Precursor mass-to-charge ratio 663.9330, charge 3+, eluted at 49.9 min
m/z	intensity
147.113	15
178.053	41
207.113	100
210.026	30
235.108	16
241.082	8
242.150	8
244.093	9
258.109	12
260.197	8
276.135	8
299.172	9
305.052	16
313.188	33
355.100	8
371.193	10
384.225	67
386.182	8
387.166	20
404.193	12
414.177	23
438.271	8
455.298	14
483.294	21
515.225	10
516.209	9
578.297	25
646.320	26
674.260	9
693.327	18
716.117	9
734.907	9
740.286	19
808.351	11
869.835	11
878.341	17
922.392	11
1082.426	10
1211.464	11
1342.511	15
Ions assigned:
y1 +K: 147.113
y2 +L: 260.197
y5 +C(cam)GT: 578.297
y6 +D: 693.327
y7 +D: 808.351
y8 +N: 922.392
y9 +C(cam): 1082.426
y10 +E: 1211.464
y11 +M: 1342.511
y12(2+) +H: 740.286
y14(2+) +FE: 878.341
b2 +AY: 235.108
y14-NH3(2+): 869.835
a2: 207.113
FEH internal: 414.177
Putative IDs:
  AYFEHMEC(cam)NDDC(cam)GTLK, probability 0.99
Elemental formula: C82H120N22O30S3 | Share of listed intensity explained: 43% | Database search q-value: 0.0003 | Neutral mass: 1988.777 Da

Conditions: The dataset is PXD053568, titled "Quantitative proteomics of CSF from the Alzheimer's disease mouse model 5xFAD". Sample species: Mus musculus. Experimental condition: material: cerebrospinal fluid. The proteins underwent trypsin digestion. Instrument = Q Exactive HF; fragmentation = HCD.